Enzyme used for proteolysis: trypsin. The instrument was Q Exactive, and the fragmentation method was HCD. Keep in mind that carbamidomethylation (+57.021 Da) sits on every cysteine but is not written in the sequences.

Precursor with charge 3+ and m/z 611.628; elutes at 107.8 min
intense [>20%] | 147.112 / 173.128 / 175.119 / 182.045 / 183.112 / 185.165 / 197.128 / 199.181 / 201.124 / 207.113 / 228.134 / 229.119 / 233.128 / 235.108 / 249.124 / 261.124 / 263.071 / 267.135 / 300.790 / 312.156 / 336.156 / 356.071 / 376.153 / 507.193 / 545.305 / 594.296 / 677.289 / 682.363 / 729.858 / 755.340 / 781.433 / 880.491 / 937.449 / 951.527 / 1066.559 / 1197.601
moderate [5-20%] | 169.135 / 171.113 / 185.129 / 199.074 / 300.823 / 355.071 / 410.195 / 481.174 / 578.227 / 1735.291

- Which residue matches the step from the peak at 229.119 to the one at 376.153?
  The gap amounts to 147.034; the matching residue is methionine (M) with oxidation at residue mass 147.035.

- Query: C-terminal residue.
  Arginine (R)

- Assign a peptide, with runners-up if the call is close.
  LDM(ox)PYMDAVVHEIQR (very strong, 98%)

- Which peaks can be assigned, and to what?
    682.363 y5
  781.433 y6
  201.124 a2
  229.119 b2
  545.305 y4
  175.119 y1
  1197.601 y10
  376.153 b3
  1066.559 y9
  880.491 y7
  507.193 PYMD internal
  312.156 b3-CH4SO
  951.527 y8
  578.227 PYMDA internal
  481.174 YMDA internal

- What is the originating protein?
  Cytochrome P450 2E1 (Cyp2e1, P05182), residues 345 to 359.

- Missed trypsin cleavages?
  It has none.